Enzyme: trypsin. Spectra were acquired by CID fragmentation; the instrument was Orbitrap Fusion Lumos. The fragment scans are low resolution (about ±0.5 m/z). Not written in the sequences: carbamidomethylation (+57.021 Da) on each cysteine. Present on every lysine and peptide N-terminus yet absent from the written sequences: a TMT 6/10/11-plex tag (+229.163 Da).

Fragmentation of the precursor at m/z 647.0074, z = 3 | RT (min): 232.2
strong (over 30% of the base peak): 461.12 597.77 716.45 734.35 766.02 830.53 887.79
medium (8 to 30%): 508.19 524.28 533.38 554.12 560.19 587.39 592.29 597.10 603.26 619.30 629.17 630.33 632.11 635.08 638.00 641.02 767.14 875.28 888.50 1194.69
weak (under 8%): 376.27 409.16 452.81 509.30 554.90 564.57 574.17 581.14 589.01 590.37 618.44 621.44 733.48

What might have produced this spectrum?
FQSAVAALREEVENF
Match confidence: 98%

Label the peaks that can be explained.
b(12)^2+ 766.02
b(14)^2+ 887.79
b(13)^2+ 830.53
b(11)^2+ 716.45
b(9)^2+ 587.39
y(4) 508.19
y(5)-H2O 619.30
precursor-H2O^3+ 641.02
b(3) 592.29
y(9)^2+ 554.12
y(3) 409.16
b(3)-H2O 574.17

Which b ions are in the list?
b3, b9, b11, b12, b13 and b14.

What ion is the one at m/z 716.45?
Ion: b(11)^2+. m/z: 716.45. Corresponds to the first 11 residues (FQSAVAALREE), charge 2+.

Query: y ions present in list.
y3, y4 and y9.